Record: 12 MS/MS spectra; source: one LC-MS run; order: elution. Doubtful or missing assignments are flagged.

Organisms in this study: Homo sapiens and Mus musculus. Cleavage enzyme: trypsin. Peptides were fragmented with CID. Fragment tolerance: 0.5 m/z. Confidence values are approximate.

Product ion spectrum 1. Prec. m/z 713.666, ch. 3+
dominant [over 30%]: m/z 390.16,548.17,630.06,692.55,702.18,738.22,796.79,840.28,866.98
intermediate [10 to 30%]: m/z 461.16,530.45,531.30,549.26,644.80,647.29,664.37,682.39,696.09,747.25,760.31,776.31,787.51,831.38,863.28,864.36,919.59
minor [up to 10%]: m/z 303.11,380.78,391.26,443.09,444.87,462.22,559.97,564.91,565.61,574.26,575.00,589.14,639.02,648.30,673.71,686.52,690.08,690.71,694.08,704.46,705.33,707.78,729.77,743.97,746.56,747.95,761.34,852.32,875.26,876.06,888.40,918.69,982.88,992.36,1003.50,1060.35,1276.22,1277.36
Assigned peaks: 796.79 b12^2+ | 840.28 b13^2+ | 548.17 y5 | 390.16 y3 or b1 | 647.29 y6 | 461.16 y4 | 682.39 b10^2+ | 776.31 y7 | 549.26 y5 M+1 | 863.28 y8 | 760.31 b4 | 747.25 y14^2+ or b11^2+ | 787.51 b12-H2O^2+ | 639.02 b9^2+ | 673.71 b10-H2O^2+ or b10-NH3^2+ | 648.30 y6 M+1 | 462.22 y4 M+1 | 888.40 b5 | 992.36 y9 | 761.34 b4 M+1 | 303.11 y2 | 1060.35 b7 | 574.26 b8^2+ | 982.88 b16^2+ | 1003.50 b6 | 443.09 y4-H2O
Putative peptide: [TMT6plex]-C[Carbamidomethyl]QEIQN[Deamidated]GSESEVSASQR (high, 95%)
Calculated monoisotopic mass: 2137.9749 Da | Share of listed intensity explained: 48%

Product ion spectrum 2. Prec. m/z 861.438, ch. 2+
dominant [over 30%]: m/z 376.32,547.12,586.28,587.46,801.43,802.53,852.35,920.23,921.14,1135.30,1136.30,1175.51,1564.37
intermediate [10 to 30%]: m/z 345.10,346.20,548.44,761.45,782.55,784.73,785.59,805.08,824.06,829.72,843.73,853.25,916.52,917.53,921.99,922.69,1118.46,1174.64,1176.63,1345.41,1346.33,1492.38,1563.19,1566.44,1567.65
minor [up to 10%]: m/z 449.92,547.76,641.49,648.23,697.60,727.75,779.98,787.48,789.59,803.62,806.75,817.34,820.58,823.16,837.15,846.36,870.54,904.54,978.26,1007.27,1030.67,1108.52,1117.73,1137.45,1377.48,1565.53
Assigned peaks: 587.46 y8^2+ | 586.28 y3 | 920.23 b6 | 801.43 y5 | 376.32 y1 | 1135.30 b8 | 852.35 precursor-H2O^2+ | 547.12 b3 | 1136.30 b8 M+1 | 805.08 b5 | 345.10 b1 | 916.52 y6 | 1174.64 y8 | 1346.33 b10 M+1 | 1345.41 b10 | 1007.27 b7 | 648.23 a4
Putative peptide: [TMT6plex]-DSDEEDSQPLK[TMT6plex] isolated at M+1 (very high, 99%)
Calculated monoisotopic mass: 1719.8569 Da | Share of listed intensity explained: 45%

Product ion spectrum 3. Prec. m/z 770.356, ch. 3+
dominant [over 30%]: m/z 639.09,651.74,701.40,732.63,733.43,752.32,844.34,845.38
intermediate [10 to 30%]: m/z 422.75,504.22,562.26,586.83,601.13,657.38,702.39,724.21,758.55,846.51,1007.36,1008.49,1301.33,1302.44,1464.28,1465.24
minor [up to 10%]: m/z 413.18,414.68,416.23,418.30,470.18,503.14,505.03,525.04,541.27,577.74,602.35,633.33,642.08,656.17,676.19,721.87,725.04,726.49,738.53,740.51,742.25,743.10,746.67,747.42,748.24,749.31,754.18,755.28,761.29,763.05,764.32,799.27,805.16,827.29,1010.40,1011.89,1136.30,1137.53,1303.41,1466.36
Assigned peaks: 844.34 y9 | 651.74 b11^2+ | 845.38 y9 M+1 | 701.40 b5 | 732.63 b12^2+ | 586.83 b10^2+ | 422.75 y9^2+ | 504.22 y10^2+ | 1007.36 y10 | 702.39 b5 M+1 | 1301.33 b11 | 562.26 y6 | 724.21 b12-H2O^2+ or b12-NH3^2+ | 764.32 precursor-H2O^3+ | 503.14 b3 | 676.19 y7 | 418.30 y4 | 1136.30 y11 | 416.23 b2 | 827.29 y9-NH3 | 577.74 b10-H2O^2+
Putative peptide: [TMT6plex]-DASPTPSTDAEYPANGSGADR isolated at M+1 (very high, 99%)
Calculated monoisotopic mass: 2307.0454 Da | Share of listed intensity explained: 49%

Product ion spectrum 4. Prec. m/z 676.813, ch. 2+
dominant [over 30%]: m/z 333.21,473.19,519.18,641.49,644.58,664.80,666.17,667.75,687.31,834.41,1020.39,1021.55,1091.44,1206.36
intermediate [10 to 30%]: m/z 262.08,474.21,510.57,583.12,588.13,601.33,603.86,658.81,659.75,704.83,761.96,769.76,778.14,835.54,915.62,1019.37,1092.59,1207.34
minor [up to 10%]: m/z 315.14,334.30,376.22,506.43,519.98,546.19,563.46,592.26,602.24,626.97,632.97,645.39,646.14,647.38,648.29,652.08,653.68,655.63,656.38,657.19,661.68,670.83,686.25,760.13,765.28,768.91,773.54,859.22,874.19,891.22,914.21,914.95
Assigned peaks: 1020.39 b7 | 1091.44 b8 | 834.41 b5 | 687.31 b4 | 1206.36 b9 | 666.17 y6 | 667.75 precursor-H2O^2+ | 519.18 y5 | 473.19 b2 | 1021.55 b7 M+1 | 333.21 y3 | 262.08 y2 | 1092.59 b8 M+1 | 1207.34 b9 M+1 | 588.13 b3 | 835.54 b5 M+1 | 519.98 y5 M+1 | 315.14 y3-H2O | 765.28 y7
Putative peptide: [TMT6plex]-QN[Deamidated]DVFGEADQ (moderate, 75%) / [TMT6plex]-Q[Deamidated]NDVFGEADQ (very low, 25%)

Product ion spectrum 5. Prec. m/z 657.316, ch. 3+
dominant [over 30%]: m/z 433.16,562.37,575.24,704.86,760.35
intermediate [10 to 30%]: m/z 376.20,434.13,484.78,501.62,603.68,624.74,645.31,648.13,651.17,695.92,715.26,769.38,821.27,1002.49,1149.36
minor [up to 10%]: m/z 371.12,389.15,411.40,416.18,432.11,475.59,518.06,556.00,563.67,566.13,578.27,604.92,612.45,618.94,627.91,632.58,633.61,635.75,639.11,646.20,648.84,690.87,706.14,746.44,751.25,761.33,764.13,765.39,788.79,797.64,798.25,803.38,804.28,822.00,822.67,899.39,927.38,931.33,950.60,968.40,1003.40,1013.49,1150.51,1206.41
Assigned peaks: 433.16 y2 | 760.35 b13-H2O^2+ | 575.24 b9^2+ | 704.86 b12^2+ | 562.37 y3 | 821.27 y6 | 1002.49 b8 | 501.62 b8^2+ | 1149.36 b9 | 603.68 b10^2+ | 695.92 b12-H2O^2+ | 769.38 b13^2+ | 376.20 y1 | 434.13 y2 M+1 | 484.78 y7^2+ | 715.26 b5 | 411.40 y6^2+ | 797.64 b14^2+ | 1150.51 b9 M+1 | 1003.40 b8 M+1 | 764.13 y5 | 803.38 y6-H2O | 432.11 b2 | 416.18 y2-NH3 | 1206.41 b10 | 968.40 y7 | 931.33 b7
Putative peptide: [TMT6plex]-DSPGETDAFGN[Deamidated]SEGK[TMT6plex] (high, 90%)
Calculated monoisotopic mass: 1968.9318 Da | Share of listed intensity explained: 72%

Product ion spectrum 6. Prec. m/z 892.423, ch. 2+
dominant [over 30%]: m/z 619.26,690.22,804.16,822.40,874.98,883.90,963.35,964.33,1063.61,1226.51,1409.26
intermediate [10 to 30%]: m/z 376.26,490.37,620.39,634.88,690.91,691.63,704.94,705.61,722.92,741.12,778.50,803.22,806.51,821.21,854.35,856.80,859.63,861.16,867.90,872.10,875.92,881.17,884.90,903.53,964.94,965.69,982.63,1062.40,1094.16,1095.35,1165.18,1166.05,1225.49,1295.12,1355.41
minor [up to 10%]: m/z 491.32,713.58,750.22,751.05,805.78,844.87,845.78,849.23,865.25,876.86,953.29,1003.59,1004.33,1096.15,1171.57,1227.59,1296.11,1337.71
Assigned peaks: 804.16 b7-NH3 | 690.22 y4 | 963.35 y6 | 619.26 y3 | 821.21 b7 | 1062.40 y7 | 803.22 b7-H2O or y5 | 1225.49 y8 | 620.39 y3 M+1 | 376.26 y1 | 1094.16 b9 | 1337.71 y9-NH3
Putative peptide: NDEAEYVC[Carbamidomethyl]IAENK[TMT6plex] (very high, 99%)
Calculated monoisotopic mass: 1782.8297 Da | Share of listed intensity explained: 26%

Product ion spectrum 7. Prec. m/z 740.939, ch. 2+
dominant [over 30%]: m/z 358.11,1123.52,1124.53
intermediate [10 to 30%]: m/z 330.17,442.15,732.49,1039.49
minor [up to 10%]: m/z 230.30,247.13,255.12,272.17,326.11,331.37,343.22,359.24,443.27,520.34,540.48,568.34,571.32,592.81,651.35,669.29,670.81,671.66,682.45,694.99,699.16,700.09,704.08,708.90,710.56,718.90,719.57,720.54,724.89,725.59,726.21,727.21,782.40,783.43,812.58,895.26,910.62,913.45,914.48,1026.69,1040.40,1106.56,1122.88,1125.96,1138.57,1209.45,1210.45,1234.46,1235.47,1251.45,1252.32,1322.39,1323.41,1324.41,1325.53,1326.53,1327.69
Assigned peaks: 1123.52 y10 | 1124.53 y10 M+1 | 358.11 b1 | 330.17 a1 | 442.15 y4 | 1039.49 b7 | 1209.45 b9 | 913.45 y8 | 669.29 b4 | 782.40 b5 | 1040.40 b7 M+1 | 1138.57 b8 | 255.12 y2-NH3 | 359.24 b1 M+1 | 1210.45 b9 M+1 | 568.34 b3 | 699.16 y6 | 443.27 y4 M+1 | 783.43 b5 M+1 | 343.22 y3 | 272.17 y2 | 1106.56 y10-NH3 | 914.48 y8 M+1
Putative peptide: [TMT6plex]-QPLTIQEVAPR (very high, 99%)
Calculated monoisotopic mass: 1479.8612 Da | Share of listed intensity explained: 69%

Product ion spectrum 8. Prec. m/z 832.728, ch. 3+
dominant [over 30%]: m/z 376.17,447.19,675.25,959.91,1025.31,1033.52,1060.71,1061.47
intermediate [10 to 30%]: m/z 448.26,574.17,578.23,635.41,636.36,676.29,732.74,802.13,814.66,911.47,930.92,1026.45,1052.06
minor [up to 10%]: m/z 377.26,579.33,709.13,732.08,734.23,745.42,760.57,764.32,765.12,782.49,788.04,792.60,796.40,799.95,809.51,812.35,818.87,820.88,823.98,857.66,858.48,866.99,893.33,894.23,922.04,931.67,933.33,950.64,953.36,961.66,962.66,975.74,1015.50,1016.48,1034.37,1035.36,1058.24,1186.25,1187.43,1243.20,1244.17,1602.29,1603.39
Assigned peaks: 959.91 b15^2+ | 1025.31 y16^2+ or b16^2+ | 1060.71 b17^2+ | 447.19 y2 | 675.25 b4 | 376.17 y1 | 1033.52 b7 | 635.41 y4 | 802.13 b12^2+ | 930.92 b14^2+ | 578.23 y3 | 676.29 b4 M+1 | 636.36 y4 M+1 | 574.17 b3 | 764.32 y5 | 732.08 y11^2+ | 922.04 b14-H2O^2+ | 893.33 y6 | 377.26 y1 M+1 | 1034.37 b7 M+1 | 894.23 y6 M+1 | 745.42 b11^2+ | 782.49 y12^2+ | 579.33 y3 M+1
Putative peptide: [TMT6plex]-TDQTPC[Carbamidomethyl]TPEDDLEEGMAK[TMT6plex] isolated at M+1 (very high, 99%)
Calculated monoisotopic mass: 2494.1609 Da | Share of listed intensity explained: 65%

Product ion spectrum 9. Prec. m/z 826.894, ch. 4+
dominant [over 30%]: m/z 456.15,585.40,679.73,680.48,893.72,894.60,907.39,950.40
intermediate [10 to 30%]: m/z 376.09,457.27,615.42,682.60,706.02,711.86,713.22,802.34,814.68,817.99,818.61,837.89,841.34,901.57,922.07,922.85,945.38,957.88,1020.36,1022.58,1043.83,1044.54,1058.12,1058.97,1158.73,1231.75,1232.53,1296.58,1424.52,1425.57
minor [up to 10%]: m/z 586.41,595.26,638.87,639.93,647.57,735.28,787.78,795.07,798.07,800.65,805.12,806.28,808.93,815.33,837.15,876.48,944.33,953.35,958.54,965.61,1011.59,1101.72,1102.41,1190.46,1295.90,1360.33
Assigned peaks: 456.15 y4 | 585.40 y5 | 893.72 b14^2+ | 679.73 b10^2+ | 1022.58 b17^2+ | 615.42 b9^2+ | 1424.52 b24^2+ | 1058.12 b18^2+ | 957.88 b16^2+ | 841.34 y7 | 457.27 y4 M+1 | 1296.58 b22^2+ | 713.22 y6 | 1231.75 b21^2+ or y22-H2O^2+ | 1158.73 b20^2+ or y21-NH3^2+ | 1101.72 b19^2+ | 586.41 y5 M+1 | 1102.41 y9 or y20^2+ | 595.26 y10^2+ | 953.35 b7-H2O | 837.15 b13^2+ | 1360.33 b23^2+ | 806.28 b6-H2O
Putative peptide: [TMT6plex]-DHGEVGM[Oxidation]EEEPFALGAEASNFQQEPIAR isolated at M+1 (very high, 98%)
Calculated monoisotopic mass: 3302.5353 Da | Share of listed intensity explained: 40%

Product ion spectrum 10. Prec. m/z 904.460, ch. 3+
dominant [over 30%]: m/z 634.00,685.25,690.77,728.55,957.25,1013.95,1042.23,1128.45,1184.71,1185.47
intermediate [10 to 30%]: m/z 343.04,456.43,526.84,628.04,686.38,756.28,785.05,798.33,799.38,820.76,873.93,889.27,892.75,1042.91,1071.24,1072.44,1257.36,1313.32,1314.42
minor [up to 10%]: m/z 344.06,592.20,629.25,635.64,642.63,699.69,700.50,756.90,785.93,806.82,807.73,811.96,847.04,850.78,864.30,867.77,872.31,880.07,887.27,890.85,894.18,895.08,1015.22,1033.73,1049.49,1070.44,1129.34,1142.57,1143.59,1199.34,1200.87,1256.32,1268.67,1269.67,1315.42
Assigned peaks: 1184.71 b21^2+ | 1013.95 b17^2+ | 1128.45 b20^2+ | 957.25 b16^2+ | 1042.23 b18^2+ | 685.25 y7 | 820.76 b14^2+ or y17-H2O^2+ | 343.04 y3 | 1313.32 y14 | 456.43 y9^2+ or y4 | 628.04 y6 | 785.05 b13^2+ | 686.38 y7 M+1 | 1071.24 y10 | 756.28 b12^2+ | 798.33 y8 | 526.84 b7^2+ | 1072.44 y10 M+1 | 1268.67 b23^2+ | 1256.32 y13 | 1199.34 y12 | 642.63 b9^2+ | 1142.57 y11 | 1070.44 b19^2+
Putative peptide: [TMT6plex]-NNQHTVEMTLGGGAC[Carbamidomethyl]IIGGDLPAR isolated at M+1 (very high, 99%)
Calculated monoisotopic mass: 2709.3530 Da | Share of listed intensity explained: 54%

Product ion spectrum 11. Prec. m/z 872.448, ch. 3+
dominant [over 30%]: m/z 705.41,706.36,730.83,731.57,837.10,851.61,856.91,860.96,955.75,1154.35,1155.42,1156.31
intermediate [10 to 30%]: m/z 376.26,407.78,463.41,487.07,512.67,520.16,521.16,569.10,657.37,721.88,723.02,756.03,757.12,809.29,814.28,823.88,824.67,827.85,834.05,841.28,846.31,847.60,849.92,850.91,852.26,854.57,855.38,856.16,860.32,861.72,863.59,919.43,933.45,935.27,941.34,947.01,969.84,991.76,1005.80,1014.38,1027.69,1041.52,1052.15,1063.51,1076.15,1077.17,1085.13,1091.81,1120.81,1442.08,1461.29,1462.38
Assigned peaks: 1154.35 b9 | 1155.42 b9 M+1 | 955.75 b16^2+ | 705.41 y5 | 730.83 y12^2+ | 706.36 y5 M+1 | 520.16 y3 | 487.07 b2 | 919.43 y7 | 463.41 y2 | 376.26 y1 | 809.29 b6 | 1041.52 b8
Putative peptide: [TMT6plex]-AWPPAGMTIPEEDADVGQGSK[TMT6plex] isolated at M+1 (high, 90%)
Calculated monoisotopic mass: 2613.3150 Da | Share of listed intensity explained: 32%

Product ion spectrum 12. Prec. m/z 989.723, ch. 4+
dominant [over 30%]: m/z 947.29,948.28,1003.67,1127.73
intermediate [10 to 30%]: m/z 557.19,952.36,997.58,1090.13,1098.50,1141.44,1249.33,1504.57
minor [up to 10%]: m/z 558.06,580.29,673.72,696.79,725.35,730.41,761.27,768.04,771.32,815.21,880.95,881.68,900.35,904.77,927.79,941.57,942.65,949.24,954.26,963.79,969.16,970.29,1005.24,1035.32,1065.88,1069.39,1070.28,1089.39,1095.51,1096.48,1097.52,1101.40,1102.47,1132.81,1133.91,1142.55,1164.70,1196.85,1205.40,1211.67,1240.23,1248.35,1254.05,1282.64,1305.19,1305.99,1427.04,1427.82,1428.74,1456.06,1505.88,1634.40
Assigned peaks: 947.29 b6 | 948.28 b6 M+1 | 1504.57 y28^2+ | 557.19 y5 | 1141.44 y21^2+ | 1205.40 y22^2+ | 1248.35 y23^2+ | 1305.19 y24^2+ | 969.16 y17^2+ | 900.35 y8 | 1101.40 b8 | 1102.47 b8 M+1 | 771.32 y7
Putative peptide: [TMT6plex]-EEC[Carbamidomethyl]IGEPGPFLSQSGSLEETEGHQPEETIPDVAR isolated at M+2 (high, 95%)
Calculated monoisotopic mass: 3952.8476 Da | Share of listed intensity explained: 29%